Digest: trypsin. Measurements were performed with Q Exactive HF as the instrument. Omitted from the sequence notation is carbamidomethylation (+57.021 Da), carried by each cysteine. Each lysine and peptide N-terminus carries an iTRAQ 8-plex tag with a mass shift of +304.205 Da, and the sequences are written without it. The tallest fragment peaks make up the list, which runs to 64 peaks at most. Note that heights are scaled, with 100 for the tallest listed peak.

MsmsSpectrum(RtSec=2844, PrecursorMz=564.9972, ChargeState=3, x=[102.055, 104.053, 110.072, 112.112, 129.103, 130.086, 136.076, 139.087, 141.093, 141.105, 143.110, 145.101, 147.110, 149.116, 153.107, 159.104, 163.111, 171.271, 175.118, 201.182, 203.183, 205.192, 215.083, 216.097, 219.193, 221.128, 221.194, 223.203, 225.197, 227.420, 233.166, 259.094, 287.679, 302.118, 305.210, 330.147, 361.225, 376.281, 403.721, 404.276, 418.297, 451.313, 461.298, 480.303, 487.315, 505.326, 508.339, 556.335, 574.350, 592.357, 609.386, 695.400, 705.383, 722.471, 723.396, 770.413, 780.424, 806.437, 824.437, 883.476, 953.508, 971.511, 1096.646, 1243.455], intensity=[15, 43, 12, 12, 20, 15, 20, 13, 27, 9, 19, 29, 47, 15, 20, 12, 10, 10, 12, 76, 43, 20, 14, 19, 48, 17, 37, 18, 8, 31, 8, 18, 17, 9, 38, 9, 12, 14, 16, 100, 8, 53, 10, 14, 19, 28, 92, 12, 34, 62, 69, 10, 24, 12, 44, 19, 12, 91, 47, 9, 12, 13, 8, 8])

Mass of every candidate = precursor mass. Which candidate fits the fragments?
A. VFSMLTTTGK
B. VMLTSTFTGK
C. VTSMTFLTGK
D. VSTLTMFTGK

VTSMTFLTGK, choice C. Matched b and y ions by option: 4 for A, 4 for B, 10 for C and 5 for D.

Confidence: 0.99
Peaks accounted for: 451.313: y1, 508.339: y2, 609.386: y3, 722.471: y4, 404.276: b1, 505.326: b2, 592.357: b3, 723.396: b4, 824.437: b5, 971.511: b6, 487.315: b2-H2O, 574.350: b3-H2O, 705.383: b4-H2O, 806.437: b5-H2O, 953.508: b6-H2O, 376.281: a1, 695.400: a4, 104.053: imm. M, 305.210: intact tag